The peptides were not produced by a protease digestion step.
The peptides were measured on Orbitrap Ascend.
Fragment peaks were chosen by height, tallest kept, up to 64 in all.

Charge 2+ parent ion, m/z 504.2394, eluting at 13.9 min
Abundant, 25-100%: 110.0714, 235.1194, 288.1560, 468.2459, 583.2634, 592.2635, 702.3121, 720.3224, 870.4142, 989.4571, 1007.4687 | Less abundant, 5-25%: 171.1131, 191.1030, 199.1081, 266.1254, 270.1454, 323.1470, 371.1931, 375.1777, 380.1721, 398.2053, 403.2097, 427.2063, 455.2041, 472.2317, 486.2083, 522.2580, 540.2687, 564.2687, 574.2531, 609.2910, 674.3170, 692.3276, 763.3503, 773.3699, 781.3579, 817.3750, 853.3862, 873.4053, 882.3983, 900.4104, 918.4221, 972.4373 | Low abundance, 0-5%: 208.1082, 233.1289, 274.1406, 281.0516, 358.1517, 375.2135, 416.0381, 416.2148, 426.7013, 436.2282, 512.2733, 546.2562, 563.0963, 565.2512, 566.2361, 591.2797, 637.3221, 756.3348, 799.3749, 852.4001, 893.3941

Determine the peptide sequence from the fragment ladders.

A precursor at m/z 504.2394 with charge 2+ means a neutral mass of 1006.464 Da.

The y series goes from the C-terminus, and its starting value is water plus a proton (19.018):
y2 191.1030: +172.0852 = maybe A + T; order not shown
y3 288.1560: +97.0530 = P
y4 416.2148: +128.0588 = Q
y 870.4142: +454.1994 = a stretch of undetermined residues
Delta (MH+ - last y): 137.06 = H

b series, N-terminal end first, starting from the mass of a proton (1.007):
b2 235.1194: +234.1121 = maybe A + Y, or F + S, or H + P; order not shown
b4 455.2041: +220.0847 = maybe G + Y; order not shown
b5 592.2635: +137.0594 = H
b6 720.3224: +128.0589 = Q
b7 817.3750: +97.0526 = P
b8 918.4221: +101.0471 = T
Subtracting water and the last b ion from MH+: 71.04 = A

From b 235.1194, y 870.4142 and the neutral mass: 97.05 = P

The steps fix HP[gap 220.0847]HQPTA, where a mass stands for residues that they leave open.

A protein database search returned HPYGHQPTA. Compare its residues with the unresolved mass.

220.0847: YG, 220.085 by calculation
Its calculated mass is 1006.462 Da, and the precursor gives 1006.464.

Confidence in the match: very high, 99%
Peak assignments: b6 (720.3224) | y8 (870.4142) | y3 (288.1560) | immonium H (110.0714) | b6-18 (702.3121) | prec (1007.4687) | int(PYGHQ) (583.2634) | b2 (235.1194) | b5 (592.2635) | b3-18 (380.1721) | int(PT) (199.1081) | b8-18 (900.4104) | b5-18 (574.2531) | y2 (191.1030) | a6 (692.3276) | int(YGHQ) (486.2083) | b8 (918.4221) | int(PT-28) (171.1131) | y8-17 (853.3862) | b4 (455.2041) | y4-18 (398.2053) | b7 (817.3750) | y3-18 (270.1454) | a4 (427.2063) | a5 (564.2687) | int(GHQ) (323.1470) | int(HQ) (266.1254) | int(YGH) (358.1517) | y4 (416.2148) | y8-18^2 (426.7013) | y8-18 (852.4001) | y7-17 (756.3348)
Probable second peptide in the scan: HPPAHPPPSA, 2+, precursor 504.26. Ions: y3 (274.1406) | y4 (371.1931) | b4 (403.2097) | y5 (468.2459) | b5 (540.2687) | b6 (637.3221)